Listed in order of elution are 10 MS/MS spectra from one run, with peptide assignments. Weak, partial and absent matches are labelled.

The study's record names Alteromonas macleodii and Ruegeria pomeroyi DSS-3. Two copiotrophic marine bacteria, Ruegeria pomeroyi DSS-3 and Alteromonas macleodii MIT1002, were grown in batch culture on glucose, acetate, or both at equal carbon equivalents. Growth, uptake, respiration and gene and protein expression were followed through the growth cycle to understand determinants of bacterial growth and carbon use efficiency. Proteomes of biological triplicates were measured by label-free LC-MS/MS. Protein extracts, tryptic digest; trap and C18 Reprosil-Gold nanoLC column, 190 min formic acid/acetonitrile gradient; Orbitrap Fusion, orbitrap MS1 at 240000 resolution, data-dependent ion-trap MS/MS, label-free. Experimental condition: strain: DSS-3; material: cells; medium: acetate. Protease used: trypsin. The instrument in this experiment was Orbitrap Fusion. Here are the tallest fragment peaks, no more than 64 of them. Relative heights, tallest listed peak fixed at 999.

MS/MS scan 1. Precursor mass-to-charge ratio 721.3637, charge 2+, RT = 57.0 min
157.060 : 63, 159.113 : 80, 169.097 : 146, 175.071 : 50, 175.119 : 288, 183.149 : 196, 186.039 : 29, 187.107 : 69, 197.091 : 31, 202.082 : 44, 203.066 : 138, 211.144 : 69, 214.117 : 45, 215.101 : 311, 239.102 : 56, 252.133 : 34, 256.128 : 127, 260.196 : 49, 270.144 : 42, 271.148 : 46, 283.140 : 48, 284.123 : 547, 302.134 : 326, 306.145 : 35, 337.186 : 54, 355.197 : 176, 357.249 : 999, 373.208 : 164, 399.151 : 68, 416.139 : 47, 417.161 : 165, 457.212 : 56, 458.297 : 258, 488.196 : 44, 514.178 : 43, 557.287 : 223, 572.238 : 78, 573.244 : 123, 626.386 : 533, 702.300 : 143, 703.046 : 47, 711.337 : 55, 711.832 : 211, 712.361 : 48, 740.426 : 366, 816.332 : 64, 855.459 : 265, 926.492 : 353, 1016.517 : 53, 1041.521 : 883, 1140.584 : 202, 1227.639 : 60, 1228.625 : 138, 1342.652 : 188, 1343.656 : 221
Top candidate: none found

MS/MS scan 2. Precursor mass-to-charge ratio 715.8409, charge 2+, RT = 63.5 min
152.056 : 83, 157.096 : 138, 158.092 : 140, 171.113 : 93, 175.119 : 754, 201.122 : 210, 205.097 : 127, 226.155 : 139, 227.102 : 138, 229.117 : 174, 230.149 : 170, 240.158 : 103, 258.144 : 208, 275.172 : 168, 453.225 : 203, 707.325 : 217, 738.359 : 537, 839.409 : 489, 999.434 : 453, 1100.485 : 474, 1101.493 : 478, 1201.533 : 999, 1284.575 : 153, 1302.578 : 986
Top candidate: not identified

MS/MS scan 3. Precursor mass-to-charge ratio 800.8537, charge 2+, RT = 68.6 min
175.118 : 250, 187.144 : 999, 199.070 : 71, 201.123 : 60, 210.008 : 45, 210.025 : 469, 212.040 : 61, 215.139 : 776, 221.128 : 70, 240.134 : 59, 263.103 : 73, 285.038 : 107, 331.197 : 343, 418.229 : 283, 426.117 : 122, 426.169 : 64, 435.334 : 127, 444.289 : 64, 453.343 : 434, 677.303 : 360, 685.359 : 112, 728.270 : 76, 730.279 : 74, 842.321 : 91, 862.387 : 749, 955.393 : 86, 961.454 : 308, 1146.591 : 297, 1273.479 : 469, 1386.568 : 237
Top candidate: not identified

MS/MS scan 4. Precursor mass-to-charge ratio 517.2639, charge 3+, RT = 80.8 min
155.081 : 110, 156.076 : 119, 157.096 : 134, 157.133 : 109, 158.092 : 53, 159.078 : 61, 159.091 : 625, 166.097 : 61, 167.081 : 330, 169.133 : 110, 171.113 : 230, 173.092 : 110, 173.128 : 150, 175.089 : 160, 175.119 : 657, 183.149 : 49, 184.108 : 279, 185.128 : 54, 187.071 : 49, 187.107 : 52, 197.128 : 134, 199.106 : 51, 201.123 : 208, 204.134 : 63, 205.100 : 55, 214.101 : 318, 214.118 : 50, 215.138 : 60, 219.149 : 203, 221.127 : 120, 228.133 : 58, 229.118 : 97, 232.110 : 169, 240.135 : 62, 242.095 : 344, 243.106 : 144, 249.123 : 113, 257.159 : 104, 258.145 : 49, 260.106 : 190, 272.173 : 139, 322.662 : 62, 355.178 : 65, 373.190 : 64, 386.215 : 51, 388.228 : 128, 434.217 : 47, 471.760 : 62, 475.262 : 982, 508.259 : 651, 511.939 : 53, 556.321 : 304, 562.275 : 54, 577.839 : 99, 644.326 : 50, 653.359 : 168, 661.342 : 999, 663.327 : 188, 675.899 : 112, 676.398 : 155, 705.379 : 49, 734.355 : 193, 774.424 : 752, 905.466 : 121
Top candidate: no confident match

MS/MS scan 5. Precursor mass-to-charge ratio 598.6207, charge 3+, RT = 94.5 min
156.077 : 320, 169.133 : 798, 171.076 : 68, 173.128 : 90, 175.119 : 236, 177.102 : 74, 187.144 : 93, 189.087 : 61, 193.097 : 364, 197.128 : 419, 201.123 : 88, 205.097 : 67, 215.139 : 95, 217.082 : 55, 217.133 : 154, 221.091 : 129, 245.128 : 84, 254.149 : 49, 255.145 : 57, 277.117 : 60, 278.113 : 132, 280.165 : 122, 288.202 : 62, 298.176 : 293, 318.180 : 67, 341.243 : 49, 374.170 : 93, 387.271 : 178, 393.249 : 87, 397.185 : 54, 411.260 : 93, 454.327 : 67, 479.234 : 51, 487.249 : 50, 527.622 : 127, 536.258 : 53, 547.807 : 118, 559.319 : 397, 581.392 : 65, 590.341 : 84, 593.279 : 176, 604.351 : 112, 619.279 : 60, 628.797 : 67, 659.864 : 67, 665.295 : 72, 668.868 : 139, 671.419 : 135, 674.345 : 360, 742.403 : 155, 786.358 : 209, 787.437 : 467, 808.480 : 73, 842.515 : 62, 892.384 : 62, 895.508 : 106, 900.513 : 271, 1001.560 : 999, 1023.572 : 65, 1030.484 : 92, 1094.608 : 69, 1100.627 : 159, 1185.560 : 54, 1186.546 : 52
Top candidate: no confident match

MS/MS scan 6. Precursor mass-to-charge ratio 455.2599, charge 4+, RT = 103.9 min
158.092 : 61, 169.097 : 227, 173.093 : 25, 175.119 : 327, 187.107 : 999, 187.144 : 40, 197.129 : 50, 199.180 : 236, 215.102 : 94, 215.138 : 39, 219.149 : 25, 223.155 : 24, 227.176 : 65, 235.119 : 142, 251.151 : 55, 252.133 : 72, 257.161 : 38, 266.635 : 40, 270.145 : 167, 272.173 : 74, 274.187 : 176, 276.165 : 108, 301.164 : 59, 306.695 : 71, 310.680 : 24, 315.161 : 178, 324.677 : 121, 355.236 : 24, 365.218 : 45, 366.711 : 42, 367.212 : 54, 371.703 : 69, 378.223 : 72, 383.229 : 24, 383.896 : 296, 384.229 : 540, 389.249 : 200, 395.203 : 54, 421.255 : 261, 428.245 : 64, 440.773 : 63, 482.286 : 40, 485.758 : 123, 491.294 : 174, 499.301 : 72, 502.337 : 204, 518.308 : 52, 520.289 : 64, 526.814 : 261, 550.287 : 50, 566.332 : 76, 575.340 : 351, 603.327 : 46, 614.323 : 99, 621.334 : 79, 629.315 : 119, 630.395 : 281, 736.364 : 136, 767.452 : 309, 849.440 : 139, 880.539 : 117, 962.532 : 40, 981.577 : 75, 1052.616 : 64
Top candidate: unknown
Some peaks fit a peptide that may have been co-isolated: DVPATLHQLLTR (3+, m/z 455.26): 175.119 y1 | 215.102 b2 | 276.165 y2 | 389.249 y3 | 502.337 y4 | 630.395 y5 | 767.452 y6 | 880.539 y7 | 1052.616 y9

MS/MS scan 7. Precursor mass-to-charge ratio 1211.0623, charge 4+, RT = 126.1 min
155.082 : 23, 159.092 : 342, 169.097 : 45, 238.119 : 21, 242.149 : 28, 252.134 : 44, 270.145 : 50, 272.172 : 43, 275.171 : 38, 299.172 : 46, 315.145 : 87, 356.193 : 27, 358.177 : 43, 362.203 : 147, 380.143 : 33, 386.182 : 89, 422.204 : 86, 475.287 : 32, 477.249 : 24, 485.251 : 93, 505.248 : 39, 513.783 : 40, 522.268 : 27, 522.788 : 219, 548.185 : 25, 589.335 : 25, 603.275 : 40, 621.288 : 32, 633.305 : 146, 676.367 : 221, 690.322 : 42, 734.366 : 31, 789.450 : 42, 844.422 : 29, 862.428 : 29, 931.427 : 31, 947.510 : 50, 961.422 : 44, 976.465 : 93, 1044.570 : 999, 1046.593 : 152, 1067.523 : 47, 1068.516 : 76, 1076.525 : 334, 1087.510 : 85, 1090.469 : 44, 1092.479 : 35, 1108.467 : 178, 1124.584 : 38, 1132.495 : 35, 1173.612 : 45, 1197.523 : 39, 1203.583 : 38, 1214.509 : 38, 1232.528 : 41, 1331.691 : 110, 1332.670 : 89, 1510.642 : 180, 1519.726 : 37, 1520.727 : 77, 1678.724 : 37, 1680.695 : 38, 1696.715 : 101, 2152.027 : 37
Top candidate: no reliable match

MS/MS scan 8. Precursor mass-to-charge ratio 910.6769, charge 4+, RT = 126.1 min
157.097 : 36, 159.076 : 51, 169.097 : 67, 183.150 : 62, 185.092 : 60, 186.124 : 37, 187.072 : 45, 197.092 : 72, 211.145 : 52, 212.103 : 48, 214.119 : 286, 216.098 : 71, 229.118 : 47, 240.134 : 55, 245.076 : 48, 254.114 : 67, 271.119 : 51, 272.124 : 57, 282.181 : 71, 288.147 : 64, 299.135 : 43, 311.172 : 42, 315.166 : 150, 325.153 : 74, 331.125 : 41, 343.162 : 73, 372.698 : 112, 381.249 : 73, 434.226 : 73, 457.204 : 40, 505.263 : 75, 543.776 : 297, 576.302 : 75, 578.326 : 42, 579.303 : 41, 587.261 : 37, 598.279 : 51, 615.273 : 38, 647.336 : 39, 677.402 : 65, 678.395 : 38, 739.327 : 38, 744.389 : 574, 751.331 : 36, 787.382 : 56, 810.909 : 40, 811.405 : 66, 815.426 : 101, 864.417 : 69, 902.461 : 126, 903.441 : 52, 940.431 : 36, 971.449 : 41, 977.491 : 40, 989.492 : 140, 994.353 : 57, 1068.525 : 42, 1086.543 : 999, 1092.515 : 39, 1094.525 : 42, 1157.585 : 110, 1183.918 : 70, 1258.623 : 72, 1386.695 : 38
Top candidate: no confident match

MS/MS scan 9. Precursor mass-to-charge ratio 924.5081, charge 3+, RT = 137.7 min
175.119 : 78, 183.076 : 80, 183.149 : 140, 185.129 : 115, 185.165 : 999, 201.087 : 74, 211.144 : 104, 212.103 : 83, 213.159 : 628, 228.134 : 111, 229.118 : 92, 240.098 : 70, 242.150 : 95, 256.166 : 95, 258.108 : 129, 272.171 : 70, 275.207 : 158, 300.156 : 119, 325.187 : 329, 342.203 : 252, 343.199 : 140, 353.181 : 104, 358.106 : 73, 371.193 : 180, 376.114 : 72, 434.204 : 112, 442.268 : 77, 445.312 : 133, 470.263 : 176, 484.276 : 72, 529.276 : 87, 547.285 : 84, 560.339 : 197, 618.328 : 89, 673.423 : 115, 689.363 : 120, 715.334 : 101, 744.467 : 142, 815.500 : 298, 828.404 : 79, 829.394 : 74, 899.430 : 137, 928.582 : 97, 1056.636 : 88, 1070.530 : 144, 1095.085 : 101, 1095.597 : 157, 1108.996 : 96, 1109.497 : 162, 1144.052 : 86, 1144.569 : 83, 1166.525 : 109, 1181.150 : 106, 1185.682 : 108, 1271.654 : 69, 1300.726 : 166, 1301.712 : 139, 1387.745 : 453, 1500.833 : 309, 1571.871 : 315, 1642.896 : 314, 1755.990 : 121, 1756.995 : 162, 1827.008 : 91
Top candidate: unassigned

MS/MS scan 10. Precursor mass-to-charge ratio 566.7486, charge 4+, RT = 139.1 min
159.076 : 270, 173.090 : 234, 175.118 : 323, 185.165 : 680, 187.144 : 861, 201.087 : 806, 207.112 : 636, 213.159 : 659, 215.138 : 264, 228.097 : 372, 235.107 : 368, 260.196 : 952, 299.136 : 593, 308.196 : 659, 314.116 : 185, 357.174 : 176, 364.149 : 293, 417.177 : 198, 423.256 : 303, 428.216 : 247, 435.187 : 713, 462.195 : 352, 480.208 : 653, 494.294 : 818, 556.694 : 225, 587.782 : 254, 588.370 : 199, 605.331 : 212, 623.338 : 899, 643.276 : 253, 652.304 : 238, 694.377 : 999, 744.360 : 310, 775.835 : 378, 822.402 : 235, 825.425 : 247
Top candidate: not identified